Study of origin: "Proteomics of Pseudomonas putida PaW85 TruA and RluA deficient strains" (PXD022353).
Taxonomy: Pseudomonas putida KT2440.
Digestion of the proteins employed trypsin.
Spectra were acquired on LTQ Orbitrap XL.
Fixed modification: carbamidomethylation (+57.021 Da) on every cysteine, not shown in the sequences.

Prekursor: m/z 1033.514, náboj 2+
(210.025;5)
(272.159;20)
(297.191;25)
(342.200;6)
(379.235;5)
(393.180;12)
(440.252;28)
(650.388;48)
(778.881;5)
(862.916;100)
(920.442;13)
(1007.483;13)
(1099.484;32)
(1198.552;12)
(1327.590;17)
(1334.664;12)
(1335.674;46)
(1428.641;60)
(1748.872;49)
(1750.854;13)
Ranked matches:
  ILDPAKTEVAFNSTWMDK (90%)
PTMs: none
Formula: C93H144N22O29S
Calculated monoisotopic mass: 2065.0190 Da
Matched intensity: 54%
Bond coverage: 8 of 17
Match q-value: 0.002
From protein: Tyrosine--tRNA ligase (tyrS, Q88QQ2)
Position in protein: 111-128
Precursor neutral mass: 2065.013 Da
Order taken from the database: P4-A5, A10-W15, M16-K18
Fragment ions: 297.191 int PAK, 342.200 b3, 393.180 y3, 778.881 y13++, 862.916 y15++, 920.442 y16++, 1099.484 y9, 1198.552 y10, 1327.590 y11, 1428.641 y12